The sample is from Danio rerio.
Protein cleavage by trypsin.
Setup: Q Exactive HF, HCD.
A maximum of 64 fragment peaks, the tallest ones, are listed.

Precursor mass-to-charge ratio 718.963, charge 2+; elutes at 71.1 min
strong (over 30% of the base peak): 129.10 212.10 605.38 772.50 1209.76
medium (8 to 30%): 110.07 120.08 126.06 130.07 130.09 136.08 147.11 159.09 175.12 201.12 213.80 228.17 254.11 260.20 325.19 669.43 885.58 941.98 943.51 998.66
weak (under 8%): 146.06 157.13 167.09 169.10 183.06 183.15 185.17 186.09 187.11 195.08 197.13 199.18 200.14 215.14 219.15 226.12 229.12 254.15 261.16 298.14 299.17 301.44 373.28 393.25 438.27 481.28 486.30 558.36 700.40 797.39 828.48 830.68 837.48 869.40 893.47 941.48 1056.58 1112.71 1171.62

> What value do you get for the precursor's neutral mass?
Computed: 1435.911 Da. Method: (m/z − 1.00728) × 2.

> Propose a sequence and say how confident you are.
1) VKPNLLTLNAILK [confident, 99%]

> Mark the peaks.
{"129.10": "y1-18", "130.09": "y1-17", "147.11": "y1", "228.17": "b2", "260.20": "y2", "299.17": "int(LNA)", "325.19": "int(PNL)", "373.28": "y3", "438.27": "int(PNLL)", "558.36": "y5", "605.38": "y11^2", "669.43": "y12^2", "772.50": "y7", "885.58": "y8", "998.66": "y9", "1112.71": "y10", "1209.76": "y11"}